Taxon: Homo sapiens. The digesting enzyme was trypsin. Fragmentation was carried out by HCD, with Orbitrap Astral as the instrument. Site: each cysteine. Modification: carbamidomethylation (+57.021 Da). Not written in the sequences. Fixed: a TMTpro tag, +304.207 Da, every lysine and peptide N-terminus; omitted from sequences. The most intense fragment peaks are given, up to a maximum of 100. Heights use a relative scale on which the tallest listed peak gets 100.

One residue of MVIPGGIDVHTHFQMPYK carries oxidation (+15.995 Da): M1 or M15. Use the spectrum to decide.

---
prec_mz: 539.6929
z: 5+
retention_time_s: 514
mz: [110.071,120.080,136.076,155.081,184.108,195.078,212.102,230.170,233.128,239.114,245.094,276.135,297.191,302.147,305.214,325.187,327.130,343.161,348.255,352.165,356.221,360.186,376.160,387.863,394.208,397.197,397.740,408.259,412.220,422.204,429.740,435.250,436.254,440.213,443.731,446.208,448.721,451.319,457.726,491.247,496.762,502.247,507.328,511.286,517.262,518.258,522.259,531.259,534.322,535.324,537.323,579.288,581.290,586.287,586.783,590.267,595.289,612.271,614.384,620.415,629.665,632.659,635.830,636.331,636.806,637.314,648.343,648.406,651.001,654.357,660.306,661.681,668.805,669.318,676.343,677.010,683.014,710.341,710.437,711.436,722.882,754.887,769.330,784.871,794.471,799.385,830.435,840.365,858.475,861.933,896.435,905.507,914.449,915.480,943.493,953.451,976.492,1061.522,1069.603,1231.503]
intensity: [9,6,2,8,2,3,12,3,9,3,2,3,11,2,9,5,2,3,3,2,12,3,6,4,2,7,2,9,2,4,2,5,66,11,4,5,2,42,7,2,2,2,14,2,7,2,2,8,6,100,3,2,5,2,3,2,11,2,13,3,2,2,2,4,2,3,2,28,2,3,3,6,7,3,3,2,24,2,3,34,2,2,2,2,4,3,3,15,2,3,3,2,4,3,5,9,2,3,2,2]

Looking at b1 at 436.254, b2 at 535.324 and b3 at 648.406, the match is with M15, not with M1. Site = M15; peptide = MVIPGGIDVHTHFQM[+15.9949]PYK.

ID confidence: 99%
Annotation: 110.071 immonium H, 120.080 immonium F, 136.076 immonium Y, 155.081 int PG, 212.102 int PGG, 239.114 int HT, 245.094 int M[+15.9949]P, 276.135 int FQ, 305.214 intact tag, 325.187 int IPGG, 343.161 int GGID, 356.221 y3^2+, 397.740 y4-CH4SO^2+, 408.259 a1, 429.740 y4^2+, 436.254 b1, 440.213 int PGGID, 451.319 y1, 507.328 a2, 535.324 b2, 614.384 y2, 620.415 a3, 635.830 y7^2+, 648.406 b3, 683.014 y15^3+, 711.436 y3, 722.882 y9-CH4SO^2+, 754.887 y9^2+, 794.471 y4-CH4SO, 858.475 y4, 861.933 y11^2+, 1069.603 b8-H2O